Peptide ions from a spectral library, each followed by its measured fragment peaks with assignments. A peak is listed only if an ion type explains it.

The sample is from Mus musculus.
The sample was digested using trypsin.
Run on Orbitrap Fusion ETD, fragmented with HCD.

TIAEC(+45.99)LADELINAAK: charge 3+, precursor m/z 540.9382
129.102 : 24% y1-H2O | 130.086 : 10% y1-NH3 | 147.112 : 28% y1 | 159.076 : 10% internal AD-CO
173.092 : 11% internal AE-CO | 186.087 : 15% internal NA | 187.071 : 12% internal AD | 187.144 : 84% a2
197.127 : 22% b2-H2O | 201.087 : 34% internal AE | 201.124 : 21% y2-NH3 | 215.139 : 43% b2
217.081 : 26% internal DE-CO | 218.149 : 22% y2 | 245.077 : 26% internal DE | 257.124 : 12% internal NAA
268.164 : 12% b3-H2O | 286.178 : 13% b3 | 289.188 : 25% y3 | 299.173 : 25% internal INA
341.219 : 15% internal LIN | 350.083 : 23% internal AEC(+45.99) | 403.230 : 67% y4 | 415.223 : 20% b4
463.165 : 14% internal IAEC(+45.99) | 516.315 : 100% y5 | 546.206 : 18% b5-H2O | 564.220 : 24% b5
629.398 : 69% y6 | 758.446 : 30% y7 | 873.473 : 52% y8 | 944.498 : 27% y9
Conf.: 99%

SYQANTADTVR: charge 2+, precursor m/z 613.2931
136.076 : 29% Imm-Y | 175.119 : 33% y1 | 223.108 : 98% a2 | 251.103 : 20% b2
375.236 : 30% y3 | 379.162 : 13% b3 | 479.243 : 24% y9-H2O++ | 490.264 : 15% y4
561.300 : 25% y5 | 662.349 : 30% y6 | 759.371 : 17% y7-NH3 | 776.392 : 64% y7
829.419 : 9% y8-H2O | 830.406 : 17% y8-NH3 | 847.430 : 100% y8 | 957.474 : 7% y9-H2O
958.465 : 26% y9-NH3 | 975.487 : 42% y9
Conf.: 99%

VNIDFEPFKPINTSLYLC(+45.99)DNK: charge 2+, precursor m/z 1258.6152
120.080 : 25% Imm-F | 129.102 : 84% y1-H2O | 136.075 : 23% Imm-Y | 147.113 : 19% y1
214.118 : 69% b2 | 261.156 : 71% y2 | 373.224 : 82% internal PFK | 376.184 : 32% y3
392.146 : 20% internal DFE | 442.232 : 29% b4 | 525.181 : 60% y4 | 589.301 : 24% b5
638.266 : 49% y5 | 701.320 : 22% b6-NH3 | 718.344 : 40% b6 | 801.332 : 46% y6
914.414 : 16% y7 | 1072.551 : 14% b9-H2O | 1216.545 : 27% y10 | 1426.677 : 100% y12
1798.894 : 38% y15 | 1799.885 : 52% y15 isotope
Conf.: 99%